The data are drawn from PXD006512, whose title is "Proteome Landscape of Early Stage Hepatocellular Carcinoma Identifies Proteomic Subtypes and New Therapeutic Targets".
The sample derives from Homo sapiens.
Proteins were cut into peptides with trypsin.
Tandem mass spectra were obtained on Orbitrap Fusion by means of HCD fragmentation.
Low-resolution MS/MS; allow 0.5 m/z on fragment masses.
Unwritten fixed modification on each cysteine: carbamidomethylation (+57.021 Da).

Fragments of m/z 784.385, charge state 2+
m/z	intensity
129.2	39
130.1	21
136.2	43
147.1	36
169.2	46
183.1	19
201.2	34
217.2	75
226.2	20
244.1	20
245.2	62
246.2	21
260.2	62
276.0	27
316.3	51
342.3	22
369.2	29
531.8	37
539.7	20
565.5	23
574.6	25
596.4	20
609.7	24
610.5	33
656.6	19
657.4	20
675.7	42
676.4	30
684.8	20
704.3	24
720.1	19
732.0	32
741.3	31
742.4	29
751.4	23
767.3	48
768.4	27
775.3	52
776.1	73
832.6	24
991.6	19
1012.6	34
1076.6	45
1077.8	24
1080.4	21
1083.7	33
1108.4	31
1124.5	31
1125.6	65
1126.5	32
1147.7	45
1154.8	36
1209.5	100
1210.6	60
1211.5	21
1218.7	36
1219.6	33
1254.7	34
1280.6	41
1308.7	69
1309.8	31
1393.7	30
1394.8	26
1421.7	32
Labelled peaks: 129.2 is y(1)-18, 147.1 is y(1), 183.1 is b(2)-18, 201.2 is b(2), 260.2 is y(2), 342.3 is y(3)-17, 720.1 is y(13)^2, 742.4 is b(7), 775.3 is prec-18^2, 1125.6 is y(10), 1126.5 is y(10) isotope, 1209.5 is b(11), 1210.6 is b(11) isotope, 1254.7 is y(11), 1308.7 is b(12), 1309.8 is b(12) isotope, 1421.7 is b(13)
Top hit: EALENANTNTEVLK and a sodium ion in place of a proton (+21.982 Da), position not fixed by the fragments (prob. 0.90)